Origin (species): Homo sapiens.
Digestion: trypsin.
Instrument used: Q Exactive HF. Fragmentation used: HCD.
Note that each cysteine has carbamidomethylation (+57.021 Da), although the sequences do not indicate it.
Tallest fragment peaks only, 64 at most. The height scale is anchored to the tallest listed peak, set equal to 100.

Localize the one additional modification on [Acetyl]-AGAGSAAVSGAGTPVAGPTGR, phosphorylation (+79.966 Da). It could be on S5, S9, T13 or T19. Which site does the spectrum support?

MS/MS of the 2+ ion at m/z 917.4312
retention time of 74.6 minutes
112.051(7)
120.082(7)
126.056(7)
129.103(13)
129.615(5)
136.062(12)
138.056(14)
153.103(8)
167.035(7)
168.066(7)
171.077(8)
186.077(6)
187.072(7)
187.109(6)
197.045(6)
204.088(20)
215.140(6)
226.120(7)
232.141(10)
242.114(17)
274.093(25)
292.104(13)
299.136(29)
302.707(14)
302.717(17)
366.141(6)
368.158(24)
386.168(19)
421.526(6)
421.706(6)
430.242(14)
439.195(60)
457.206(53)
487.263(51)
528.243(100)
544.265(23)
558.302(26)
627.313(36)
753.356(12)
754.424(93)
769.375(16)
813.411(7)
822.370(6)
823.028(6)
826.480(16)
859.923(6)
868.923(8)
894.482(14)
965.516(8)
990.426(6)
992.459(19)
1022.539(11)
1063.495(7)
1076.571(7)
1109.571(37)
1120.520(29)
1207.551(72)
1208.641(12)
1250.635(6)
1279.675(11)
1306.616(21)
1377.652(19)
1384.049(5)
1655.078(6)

What is seen for y(10) at 992.459, y(11) at 1063.495 and y(12) at 1120.520 fits T13 and does not fit S9. A fit to y(5) at 487.263, y(6) at 558.302 and y(8) at 754.424 is obtained with T13 and not with T19. Supporting ion data: b(6) at 457.206, b(7) at 528.243 and y(13) at 1207.551. Fit: T13, not S5. [Acetyl]-AGAGSAAVSGAGT[Phospho]PVAGPTGR, modified at T13.

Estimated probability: 0.99
Peaks accounted for: b(2) (171.077) | internal VS (187.109) | internal AGP (226.120) | y(2) (232.141) | b(3) (242.114) | b(4) (299.136) | b(5)-H2O (368.158) | b(5) (386.168) | y(4) (430.242) | b(6)-H2O (439.195) | b(6) (457.206) | y(5) (487.263) | b(7) (528.243) | y(6) (558.302) | b(8) (627.313) | b(10)-H2O (753.356) | y(8) (754.424) | y(10)-H3PO4 (894.482) | y(11)-H3PO4 (965.516) | y(10) (992.459) | y(12)-H3PO4 (1022.539) | y(11) (1063.495) | y(13)-H3PO4 (1109.571) | y(12) (1120.520) | y(13) (1207.551) | y(14)-H3PO4 (1208.641) | y(15)-H3PO4 (1279.675) | y(14) (1306.616) | y(15) (1377.652)